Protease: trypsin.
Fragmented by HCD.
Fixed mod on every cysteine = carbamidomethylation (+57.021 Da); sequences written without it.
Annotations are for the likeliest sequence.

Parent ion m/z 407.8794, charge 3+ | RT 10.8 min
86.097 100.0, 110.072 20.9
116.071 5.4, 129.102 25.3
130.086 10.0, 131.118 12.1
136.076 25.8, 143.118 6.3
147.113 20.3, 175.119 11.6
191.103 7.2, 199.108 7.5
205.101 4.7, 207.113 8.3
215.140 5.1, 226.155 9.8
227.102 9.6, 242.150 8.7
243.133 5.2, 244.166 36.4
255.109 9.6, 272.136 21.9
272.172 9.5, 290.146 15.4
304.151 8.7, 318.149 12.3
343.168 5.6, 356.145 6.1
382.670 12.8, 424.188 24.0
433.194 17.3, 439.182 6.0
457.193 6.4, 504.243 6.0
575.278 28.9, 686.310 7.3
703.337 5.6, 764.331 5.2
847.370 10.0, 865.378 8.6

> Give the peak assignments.
imm(L/I) (86.097), imm(H) (110.072), y1-H2O (129.102), y1-NH3 (130.086), y1 (147.113), internal-PE-CO (199.108), b3^2 (205.101), internal-TI (215.140), y2-H2O (226.155), internal-PE (227.102), y2 (244.166), b2-NH3 (255.109), b2 (272.136), b5^2 (318.149), internal-PEE (356.145), b6^2 (382.670), b7-H2O^2 (424.188), b7^2 (433.194), internal-PEET (457.193), b6 (764.331), b7-H2O (847.370), b7 (865.378)

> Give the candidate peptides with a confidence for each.
DRHPEETIPK, probability 0.99

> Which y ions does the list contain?
y1 and y2.

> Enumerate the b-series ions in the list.
b2, b3, b5, b6 and b7.